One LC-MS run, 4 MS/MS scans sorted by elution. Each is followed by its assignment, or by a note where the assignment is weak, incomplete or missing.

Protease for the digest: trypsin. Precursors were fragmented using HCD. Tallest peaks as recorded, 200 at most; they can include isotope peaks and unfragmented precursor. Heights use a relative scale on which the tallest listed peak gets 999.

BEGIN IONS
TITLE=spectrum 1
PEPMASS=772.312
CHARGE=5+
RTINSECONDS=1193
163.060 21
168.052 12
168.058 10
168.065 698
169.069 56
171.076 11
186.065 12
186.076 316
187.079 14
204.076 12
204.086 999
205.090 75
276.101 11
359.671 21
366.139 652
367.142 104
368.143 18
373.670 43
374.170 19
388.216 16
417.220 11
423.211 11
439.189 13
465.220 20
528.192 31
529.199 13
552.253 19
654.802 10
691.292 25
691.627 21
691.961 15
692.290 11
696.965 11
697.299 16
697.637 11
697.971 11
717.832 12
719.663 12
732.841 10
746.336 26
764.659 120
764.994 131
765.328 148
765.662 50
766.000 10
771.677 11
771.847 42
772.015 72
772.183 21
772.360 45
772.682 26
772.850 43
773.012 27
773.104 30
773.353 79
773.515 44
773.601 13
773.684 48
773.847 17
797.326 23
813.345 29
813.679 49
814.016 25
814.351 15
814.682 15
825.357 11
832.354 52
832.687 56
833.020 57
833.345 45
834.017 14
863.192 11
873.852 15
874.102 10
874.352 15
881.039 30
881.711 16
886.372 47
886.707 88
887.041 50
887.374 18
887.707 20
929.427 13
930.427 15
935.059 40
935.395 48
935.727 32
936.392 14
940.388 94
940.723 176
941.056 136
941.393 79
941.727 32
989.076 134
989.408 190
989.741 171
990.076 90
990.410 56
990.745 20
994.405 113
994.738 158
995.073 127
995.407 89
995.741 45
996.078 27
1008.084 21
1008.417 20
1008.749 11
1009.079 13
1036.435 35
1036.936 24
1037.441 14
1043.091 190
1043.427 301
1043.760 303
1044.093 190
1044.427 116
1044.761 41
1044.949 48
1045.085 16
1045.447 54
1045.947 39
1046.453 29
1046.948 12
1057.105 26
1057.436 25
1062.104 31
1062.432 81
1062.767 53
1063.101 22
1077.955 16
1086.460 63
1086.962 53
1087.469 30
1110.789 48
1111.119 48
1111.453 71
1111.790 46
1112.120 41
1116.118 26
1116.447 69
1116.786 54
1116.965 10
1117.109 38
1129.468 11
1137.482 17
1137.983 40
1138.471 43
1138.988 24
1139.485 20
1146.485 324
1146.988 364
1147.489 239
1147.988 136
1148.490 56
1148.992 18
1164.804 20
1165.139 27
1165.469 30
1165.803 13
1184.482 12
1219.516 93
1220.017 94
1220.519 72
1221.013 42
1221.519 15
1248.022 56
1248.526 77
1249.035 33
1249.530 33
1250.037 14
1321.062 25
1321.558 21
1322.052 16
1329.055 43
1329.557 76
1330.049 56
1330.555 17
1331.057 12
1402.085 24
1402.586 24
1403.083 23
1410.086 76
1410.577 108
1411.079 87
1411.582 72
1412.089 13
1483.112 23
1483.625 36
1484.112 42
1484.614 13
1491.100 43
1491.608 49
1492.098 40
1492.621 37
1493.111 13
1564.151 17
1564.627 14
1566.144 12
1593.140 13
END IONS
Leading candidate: RHEEGHMLN(HexNAc4Hex5Fuc1)C(cam)TC(cam)FGQGR (highly likely)
Molecular formula: C151H241N35O76S3; Backbone bonds with an ion: 6 of 16; Residues whose order the peaks leave open: R1-E3, G5-H6, L8-C10, T11-F13, G14-R17
Marked peaks: 168.065 -> oxonium HexNAc-2H2O; 169.069 -> oxonium HexNAc-2H2O iso1; 186.076 -> oxonium HexNAc-H2O; 187.079 -> oxonium HexNAc-H2O iso1; 204.086 -> oxonium HexNAc; 205.090 -> oxonium HexNAc iso1; 366.139 -> oxonium HexHexNAc; 367.142 -> oxonium HexHexNAc iso1; 368.143 -> oxonium HexHexNAc iso2; 373.670 -> b6²⁺; 374.170 -> b6²⁺ iso1; 417.220 -> y4; 423.211 -> b3; 439.189 -> b7²⁺; 528.192 -> oxonium Hex2HexNAc; 529.199 -> oxonium Hex2HexNAc iso1; 552.253 -> b4; 696.965 -> Y0³⁺; 697.299 -> Y0³⁺ iso1; 697.637 -> Y0³⁺ iso2; 697.971 -> Y0³⁺ iso3; 746.336 -> b6; 764.659 -> Y1³⁺; 764.994 -> Y1³⁺ iso1; 765.328 -> Y1³⁺ iso2; 765.662 -> Y1³⁺ iso3; 813.345 -> Y1+Fuc³⁺; 813.679 -> Y1+Fuc³⁺ iso1; 814.016 -> Y1+Fuc³⁺ iso2; 814.351 -> Y1+Fuc³⁺ iso3; 825.357 -> y7; 832.354 -> Y2³⁺; 832.687 -> Y2³⁺ iso1; 833.020 -> Y2³⁺ iso2; 881.039 -> Y2+Fuc³⁺; 886.372 -> Y3³⁺; 886.707 -> Y3³⁺ iso1; 887.041 -> Y3³⁺ iso2; 887.374 -> Y3³⁺ iso3; 940.388 -> Y4³⁺; 940.723 -> Y4³⁺ iso1; 941.056 -> Y4³⁺ iso2; 941.393 -> Y4³⁺ iso3; 994.405 -> Y5³⁺; 994.738 -> Y5³⁺ iso1; 995.073 -> Y5³⁺ iso2; 995.407 -> Y5³⁺ iso3; 1044.949 -> Y0²⁺; 1045.447 -> Y0²⁺ iso1; 1045.947 -> Y0²⁺ iso2; 1046.453 -> Y0²⁺ iso3; 1146.485 -> Y1²⁺; 1146.988 -> Y1²⁺ iso1; 1147.489 -> Y1²⁺ iso2; 1147.988 -> Y1²⁺ iso3; 1219.516 -> Y1+Fuc²⁺; 1220.017 -> Y1+Fuc²⁺ iso1; 1220.519 -> Y1+Fuc²⁺ iso2; 1221.013 -> Y1+Fuc²⁺ iso3; 1248.022 -> Y2²⁺; 1248.526 -> Y2²⁺ iso1; 1249.035 -> Y2²⁺ iso2; 1249.530 -> Y2²⁺ iso3; 1321.062 -> Y2+Fuc²⁺; 1321.558 -> Y2+Fuc²⁺ iso1; 1322.052 -> Y2+Fuc²⁺ iso2; 1329.055 -> Y3²⁺; 1329.557 -> Y3²⁺ iso1; 1330.049 -> Y3²⁺ iso2; 1330.555 -> Y3²⁺ iso3; 1410.086 -> Y4²⁺; 1410.577 -> Y4²⁺ iso1; 1411.079 -> Y4²⁺ iso2; 1411.582 -> Y4²⁺ iso3; 1491.100 -> Y5²⁺; 1491.608 -> Y5²⁺ iso1; 1492.098 -> Y5²⁺ iso2

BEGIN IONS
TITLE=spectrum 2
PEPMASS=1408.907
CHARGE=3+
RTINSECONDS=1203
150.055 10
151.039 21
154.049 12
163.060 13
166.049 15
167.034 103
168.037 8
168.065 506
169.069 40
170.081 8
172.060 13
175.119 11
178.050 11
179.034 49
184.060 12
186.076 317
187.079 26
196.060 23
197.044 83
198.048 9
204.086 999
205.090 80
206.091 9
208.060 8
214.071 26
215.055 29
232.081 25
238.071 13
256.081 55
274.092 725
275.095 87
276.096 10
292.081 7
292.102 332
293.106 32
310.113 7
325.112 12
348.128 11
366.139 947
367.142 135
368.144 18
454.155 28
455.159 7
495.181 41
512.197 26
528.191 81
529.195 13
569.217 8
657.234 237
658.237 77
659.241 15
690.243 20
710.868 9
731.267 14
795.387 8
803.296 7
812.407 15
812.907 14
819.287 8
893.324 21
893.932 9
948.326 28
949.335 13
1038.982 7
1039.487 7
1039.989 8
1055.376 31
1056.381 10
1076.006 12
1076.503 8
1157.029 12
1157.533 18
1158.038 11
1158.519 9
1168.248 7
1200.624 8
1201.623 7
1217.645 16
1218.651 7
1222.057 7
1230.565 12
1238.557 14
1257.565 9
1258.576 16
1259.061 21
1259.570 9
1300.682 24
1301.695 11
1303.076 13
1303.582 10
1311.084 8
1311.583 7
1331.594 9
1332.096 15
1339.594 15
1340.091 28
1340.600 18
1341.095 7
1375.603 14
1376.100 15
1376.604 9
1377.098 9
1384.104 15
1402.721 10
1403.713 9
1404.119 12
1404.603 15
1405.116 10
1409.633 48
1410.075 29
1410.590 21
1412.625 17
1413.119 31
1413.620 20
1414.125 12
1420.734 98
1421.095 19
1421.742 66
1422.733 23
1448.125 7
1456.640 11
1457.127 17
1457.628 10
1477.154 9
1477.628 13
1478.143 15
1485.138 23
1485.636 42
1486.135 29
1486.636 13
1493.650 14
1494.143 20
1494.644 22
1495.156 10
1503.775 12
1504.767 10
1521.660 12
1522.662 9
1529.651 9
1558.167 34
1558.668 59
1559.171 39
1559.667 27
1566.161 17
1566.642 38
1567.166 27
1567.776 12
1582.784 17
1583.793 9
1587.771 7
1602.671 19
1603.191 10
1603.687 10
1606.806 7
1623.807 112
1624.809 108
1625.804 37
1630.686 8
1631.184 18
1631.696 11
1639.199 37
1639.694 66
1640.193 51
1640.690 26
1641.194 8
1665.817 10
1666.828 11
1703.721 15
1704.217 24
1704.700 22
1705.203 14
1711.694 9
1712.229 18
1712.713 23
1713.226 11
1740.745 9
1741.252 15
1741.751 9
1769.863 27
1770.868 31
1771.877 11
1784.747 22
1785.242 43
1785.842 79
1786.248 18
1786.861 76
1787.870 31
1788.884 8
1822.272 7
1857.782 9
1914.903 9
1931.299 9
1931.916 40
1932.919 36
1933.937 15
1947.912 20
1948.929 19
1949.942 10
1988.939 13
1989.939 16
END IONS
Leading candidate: none found

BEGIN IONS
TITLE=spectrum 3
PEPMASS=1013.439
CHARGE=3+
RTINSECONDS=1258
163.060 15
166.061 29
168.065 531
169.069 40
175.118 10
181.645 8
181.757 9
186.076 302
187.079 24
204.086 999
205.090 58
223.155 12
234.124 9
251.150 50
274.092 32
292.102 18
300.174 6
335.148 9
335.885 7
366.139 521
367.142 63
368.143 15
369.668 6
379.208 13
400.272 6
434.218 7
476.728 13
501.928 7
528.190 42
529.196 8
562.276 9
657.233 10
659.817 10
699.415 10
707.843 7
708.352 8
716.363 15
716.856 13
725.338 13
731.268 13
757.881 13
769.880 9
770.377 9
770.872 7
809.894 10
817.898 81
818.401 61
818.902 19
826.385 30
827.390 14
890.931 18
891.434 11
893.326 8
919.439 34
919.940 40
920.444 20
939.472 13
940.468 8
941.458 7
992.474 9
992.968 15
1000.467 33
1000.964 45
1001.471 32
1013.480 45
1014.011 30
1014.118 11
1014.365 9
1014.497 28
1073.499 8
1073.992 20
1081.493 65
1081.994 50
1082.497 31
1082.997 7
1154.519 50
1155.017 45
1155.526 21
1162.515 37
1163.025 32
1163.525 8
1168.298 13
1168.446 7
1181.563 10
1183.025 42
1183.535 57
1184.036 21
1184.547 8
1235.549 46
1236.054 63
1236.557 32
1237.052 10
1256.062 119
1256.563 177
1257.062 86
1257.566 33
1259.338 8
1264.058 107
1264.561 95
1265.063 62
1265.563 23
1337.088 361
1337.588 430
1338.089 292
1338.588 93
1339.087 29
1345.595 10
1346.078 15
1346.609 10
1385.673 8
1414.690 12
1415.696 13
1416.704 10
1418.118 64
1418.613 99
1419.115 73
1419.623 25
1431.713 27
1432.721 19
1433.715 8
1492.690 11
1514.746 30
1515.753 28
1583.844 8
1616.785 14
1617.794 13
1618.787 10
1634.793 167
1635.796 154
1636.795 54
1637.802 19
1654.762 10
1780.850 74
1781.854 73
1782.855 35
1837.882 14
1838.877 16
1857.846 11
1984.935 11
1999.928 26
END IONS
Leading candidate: IHQNITYQVC(cam)R plus an N-glycan near 1607 Da; its composition is open (highly likely)
Marked peaks: 168.065 -> oxonium HexNAc-2H2O; 169.069 -> oxonium HexNAc-2H2O iso1; 175.118 -> y1; 186.076 -> oxonium HexNAc-H2O; 187.079 -> oxonium HexNAc-H2O iso1; 204.086 -> oxonium HexNAc; 205.090 -> oxonium HexNAc iso1; 223.155 -> a2; 251.150 -> b2; 366.139 -> oxonium HexHexNAc; 367.142 -> oxonium HexHexNAc iso1; 368.143 -> oxonium HexHexNAc iso2; 379.208 -> b3; 528.190 -> oxonium Hex2HexNAc; 529.196 -> oxonium Hex2HexNAc iso1; 659.817 -> y10²⁺; 716.363 -> Y0²⁺; 725.338 -> y5; 817.898 -> Y1²⁺; 818.401 -> Y1²⁺ iso1; 818.902 -> Y1²⁺ iso2; 826.385 -> y6; 827.390 -> y6 iso1; 890.931 -> Y1+Fuc²⁺; 891.434 -> Y1+Fuc²⁺ iso1; 919.439 -> Y2²⁺; 919.940 -> Y2²⁺ iso1; 920.444 -> Y2²⁺ iso2; 939.472 -> y7; 940.468 -> y7 iso1; 1000.467 -> Y3²⁺; 1000.964 -> Y3²⁺ iso1; 1001.471 -> Y3²⁺ iso2; 1081.493 -> Y4²⁺; 1081.994 -> Y4²⁺ iso1; 1082.497 -> Y4²⁺ iso2; 1082.997 -> Y4²⁺ iso3; 1162.515 -> Y5²⁺; 1163.025 -> Y5²⁺ iso1; 1163.525 -> Y5²⁺ iso2; 1431.713 -> Y0; 1432.721 -> Y0 iso1; 1433.715 -> Y0 iso2; 1634.793 -> Y1; 1635.796 -> Y1 iso1; 1636.795 -> Y1 iso2; 1637.802 -> Y1 iso3; 1780.850 -> Y1+Fuc; 1781.854 -> Y1+Fuc iso1; 1782.855 -> Y1+Fuc iso2; 1837.882 -> Y2; 1838.877 -> Y2 iso1; 1999.928 -> Y3

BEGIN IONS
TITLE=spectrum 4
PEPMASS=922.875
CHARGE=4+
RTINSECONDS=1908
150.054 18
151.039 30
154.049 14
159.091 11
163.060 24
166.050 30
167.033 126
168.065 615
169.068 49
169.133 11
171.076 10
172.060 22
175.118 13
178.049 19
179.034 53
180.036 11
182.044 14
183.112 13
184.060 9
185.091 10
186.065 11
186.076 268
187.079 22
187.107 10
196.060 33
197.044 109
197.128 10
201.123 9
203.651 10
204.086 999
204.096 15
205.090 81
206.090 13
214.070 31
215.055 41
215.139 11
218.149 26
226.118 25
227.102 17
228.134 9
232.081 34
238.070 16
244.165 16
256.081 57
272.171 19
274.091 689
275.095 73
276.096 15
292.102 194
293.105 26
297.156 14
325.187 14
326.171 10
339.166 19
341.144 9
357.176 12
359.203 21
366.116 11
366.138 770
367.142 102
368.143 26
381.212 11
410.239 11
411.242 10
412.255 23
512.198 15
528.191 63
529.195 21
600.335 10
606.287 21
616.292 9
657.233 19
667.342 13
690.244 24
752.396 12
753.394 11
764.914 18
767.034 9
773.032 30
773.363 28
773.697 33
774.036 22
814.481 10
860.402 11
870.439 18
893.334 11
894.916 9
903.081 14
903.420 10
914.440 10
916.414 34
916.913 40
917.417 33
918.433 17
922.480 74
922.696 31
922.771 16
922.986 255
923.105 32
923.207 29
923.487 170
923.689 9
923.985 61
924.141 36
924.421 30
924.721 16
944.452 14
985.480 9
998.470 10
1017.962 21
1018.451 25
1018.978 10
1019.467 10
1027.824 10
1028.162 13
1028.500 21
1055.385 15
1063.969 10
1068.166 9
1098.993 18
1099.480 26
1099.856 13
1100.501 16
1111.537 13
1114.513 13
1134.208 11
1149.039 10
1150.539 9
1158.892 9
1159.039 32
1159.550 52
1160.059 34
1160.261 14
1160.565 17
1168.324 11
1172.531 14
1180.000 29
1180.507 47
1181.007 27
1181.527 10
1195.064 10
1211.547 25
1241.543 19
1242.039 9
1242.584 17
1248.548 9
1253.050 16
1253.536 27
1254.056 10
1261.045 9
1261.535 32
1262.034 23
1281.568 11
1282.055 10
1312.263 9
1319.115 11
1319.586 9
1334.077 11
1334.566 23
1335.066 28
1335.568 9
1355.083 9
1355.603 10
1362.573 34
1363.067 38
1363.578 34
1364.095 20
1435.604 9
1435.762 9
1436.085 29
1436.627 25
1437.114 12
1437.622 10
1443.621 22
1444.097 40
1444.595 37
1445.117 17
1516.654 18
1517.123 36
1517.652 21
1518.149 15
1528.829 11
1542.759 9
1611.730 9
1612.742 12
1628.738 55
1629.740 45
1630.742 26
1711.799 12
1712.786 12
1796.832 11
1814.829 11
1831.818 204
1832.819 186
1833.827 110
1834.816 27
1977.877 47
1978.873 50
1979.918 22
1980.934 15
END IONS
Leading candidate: VDLEDFEN(HexNAc4Hex5Fuc1NeuAc1)NTAYAK (highly likely)
Molecular formula: C150H234N22O84; Backbone bonds with an ion: 3 of 13; Residues whose order the peaks leave open: V1-E4, D5-N8, N9-Y12, A13-K14
Marked peaks: 168.065 -> oxonium HexNAc-2H2O; 169.068 -> oxonium HexNAc-2H2O iso1; 186.076 -> oxonium HexNAc-H2O; 187.079 -> oxonium HexNAc-H2O iso1; 204.086 -> oxonium HexNAc; 205.090 -> oxonium HexNAc iso1; 206.090 -> oxonium HexNAc iso2; 218.149 -> y2; 274.091 -> oxonium NeuAc-H2O; 275.095 -> oxonium NeuAc-H2O iso1; 276.096 -> oxonium NeuAc-H2O iso2; 292.102 -> oxonium NeuAc; 293.105 -> oxonium NeuAc iso1; 366.138 -> oxonium HexHexNAc; 367.142 -> oxonium HexHexNAc iso1; 368.143 -> oxonium HexHexNAc iso2; 512.198 -> oxonium HexHexNAcFuc; 528.191 -> oxonium Hex2HexNAc; 529.195 -> oxonium Hex2HexNAc iso1; 657.233 -> oxonium HexHexNAcNeuAc; 667.342 -> y6; 916.414 -> Y1²⁺; 916.913 -> Y1²⁺ iso1; 917.417 -> Y1²⁺ iso2; 1017.962 -> Y2²⁺; 1098.993 -> Y3²⁺; 1172.531 -> y10; 1180.000 -> Y4²⁺; 1180.507 -> Y4²⁺ iso1; 1181.007 -> Y4²⁺ iso2; 1628.738 -> Y0; 1629.740 -> Y0 iso1; 1630.742 -> Y0 iso2; 1831.818 -> Y1; 1832.819 -> Y1 iso1; 1833.827 -> Y1 iso2; 1834.816 -> Y1 iso3; 1977.877 -> Y1+Fuc; 1978.873 -> Y1+Fuc iso1